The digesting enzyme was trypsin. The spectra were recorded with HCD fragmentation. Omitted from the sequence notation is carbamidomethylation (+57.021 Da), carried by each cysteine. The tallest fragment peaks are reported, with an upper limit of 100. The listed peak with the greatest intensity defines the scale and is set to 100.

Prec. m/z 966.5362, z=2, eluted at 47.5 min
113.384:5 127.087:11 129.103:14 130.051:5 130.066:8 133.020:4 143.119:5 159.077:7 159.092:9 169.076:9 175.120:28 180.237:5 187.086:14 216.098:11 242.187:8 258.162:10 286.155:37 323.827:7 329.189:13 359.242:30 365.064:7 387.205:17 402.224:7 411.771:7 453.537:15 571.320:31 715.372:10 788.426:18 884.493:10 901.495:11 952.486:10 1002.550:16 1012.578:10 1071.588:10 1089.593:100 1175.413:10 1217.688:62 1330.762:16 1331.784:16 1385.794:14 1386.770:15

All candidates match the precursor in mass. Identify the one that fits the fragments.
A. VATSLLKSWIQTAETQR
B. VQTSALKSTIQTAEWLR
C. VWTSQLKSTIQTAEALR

Choose C, VWTSQLKSTIQTAEALR. How many b and y ions does each candidate match? 1 for A, 1 for B and 11 for C.

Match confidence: 99%
Assignments:
175.120 → y1 +R
359.242 → y3 +AL
788.426 → y7
901.495 → y8 +I
1002.550 → y9 +T
1089.593 → y10 +S
1217.688 → y11 +K
1330.762 → y12 +L
286.155 → b2 +VW
387.205 → b3 +T
715.372 → b6 +SQL
884.493 → y8-NH3
1071.588 → y10-H2O
258.162 → a2
216.098 → internal-SQ
242.187 → internal-LK
159.092 → W immonium